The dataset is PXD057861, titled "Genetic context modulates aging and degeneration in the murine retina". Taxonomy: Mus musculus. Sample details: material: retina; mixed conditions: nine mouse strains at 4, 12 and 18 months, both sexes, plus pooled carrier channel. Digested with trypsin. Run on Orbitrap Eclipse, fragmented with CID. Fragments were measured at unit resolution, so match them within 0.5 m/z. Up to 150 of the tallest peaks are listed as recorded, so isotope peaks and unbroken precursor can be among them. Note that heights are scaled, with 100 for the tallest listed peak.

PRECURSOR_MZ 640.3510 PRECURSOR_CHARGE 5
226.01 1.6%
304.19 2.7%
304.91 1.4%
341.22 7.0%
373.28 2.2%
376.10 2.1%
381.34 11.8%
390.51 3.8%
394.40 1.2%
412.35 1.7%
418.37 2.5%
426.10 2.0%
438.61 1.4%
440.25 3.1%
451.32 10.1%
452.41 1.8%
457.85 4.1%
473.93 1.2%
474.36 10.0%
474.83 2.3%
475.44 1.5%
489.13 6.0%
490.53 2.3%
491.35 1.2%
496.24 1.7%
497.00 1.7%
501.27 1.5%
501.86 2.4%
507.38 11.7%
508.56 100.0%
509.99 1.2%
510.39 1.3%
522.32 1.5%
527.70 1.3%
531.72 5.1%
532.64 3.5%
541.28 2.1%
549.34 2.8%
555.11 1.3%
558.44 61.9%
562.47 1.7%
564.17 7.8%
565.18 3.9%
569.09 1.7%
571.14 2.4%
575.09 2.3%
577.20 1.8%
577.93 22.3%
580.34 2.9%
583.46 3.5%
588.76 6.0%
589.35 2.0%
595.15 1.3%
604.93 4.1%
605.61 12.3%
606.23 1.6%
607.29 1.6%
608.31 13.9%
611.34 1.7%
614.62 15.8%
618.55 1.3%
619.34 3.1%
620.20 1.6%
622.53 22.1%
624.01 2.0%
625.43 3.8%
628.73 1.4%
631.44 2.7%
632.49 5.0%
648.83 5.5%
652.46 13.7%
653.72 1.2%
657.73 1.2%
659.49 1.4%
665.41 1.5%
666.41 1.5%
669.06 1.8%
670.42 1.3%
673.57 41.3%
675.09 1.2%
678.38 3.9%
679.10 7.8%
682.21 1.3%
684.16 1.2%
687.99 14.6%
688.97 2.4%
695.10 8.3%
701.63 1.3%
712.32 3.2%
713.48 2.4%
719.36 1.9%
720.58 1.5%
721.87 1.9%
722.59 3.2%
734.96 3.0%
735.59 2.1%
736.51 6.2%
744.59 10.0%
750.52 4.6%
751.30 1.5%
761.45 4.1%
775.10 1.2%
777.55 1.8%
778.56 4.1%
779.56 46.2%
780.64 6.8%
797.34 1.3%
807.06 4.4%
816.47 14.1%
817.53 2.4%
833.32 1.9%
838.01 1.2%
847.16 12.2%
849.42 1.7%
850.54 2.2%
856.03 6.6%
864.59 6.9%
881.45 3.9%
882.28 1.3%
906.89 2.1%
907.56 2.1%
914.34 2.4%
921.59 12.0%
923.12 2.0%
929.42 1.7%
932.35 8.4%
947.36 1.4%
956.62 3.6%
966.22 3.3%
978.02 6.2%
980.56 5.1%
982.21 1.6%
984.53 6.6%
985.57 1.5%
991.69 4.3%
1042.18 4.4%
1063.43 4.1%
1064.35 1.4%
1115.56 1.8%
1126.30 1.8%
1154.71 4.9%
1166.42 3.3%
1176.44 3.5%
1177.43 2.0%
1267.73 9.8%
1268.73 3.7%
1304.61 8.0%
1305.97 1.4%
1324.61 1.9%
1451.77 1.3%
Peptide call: (tmtpro)-LLTFPDYLPC(cam)SVMLQPAPQDVGK(tmtpro)
Certainty: firm
Formula: C134[13C]14H235N29[15N]4O40S2
Calculated monoisotopic mass: 3196.7162 Da
Error: +0.8 ppm
Explained intensity: 46%
Bonds covered: 15 of 22
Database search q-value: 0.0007
Termini: one end was not made by the enzyme
Residues the ladder does not order: L2-T3, P5-D6, P9-V12, P16-A17, D20-V21
Ions assigned:
| m/z | ion |
|---|---|
| 418.37 | b1+ |
| 451.32 | y1+ |
| 452.41 | y1+ isotope |
| 474.36 | y6++ |
| 508.56 | y2+ |
| 558.44 | y8++ |
| 577.93 | b7++ |
| 614.62 | b3-H2O+ |
| 622.53 | y9++ |
| 632.49 | b3+ |
| 722.59 | y4+ |
| 744.59 | y11++ |
| 779.56 | b4+ |
| 780.64 | b4+ isotope |
| 847.16 | b12-H2O++ |
| 850.54 | y5+ |
| 856.03 | b12++ |
| 921.59 | b13++ |
| 966.22 | y15++ |
| 991.69 | b6+ |
| 1042.18 | b15++ |
| 1154.71 | b7+ |
| 1267.73 | b8+ |
| 1268.73 | b8+ isotope |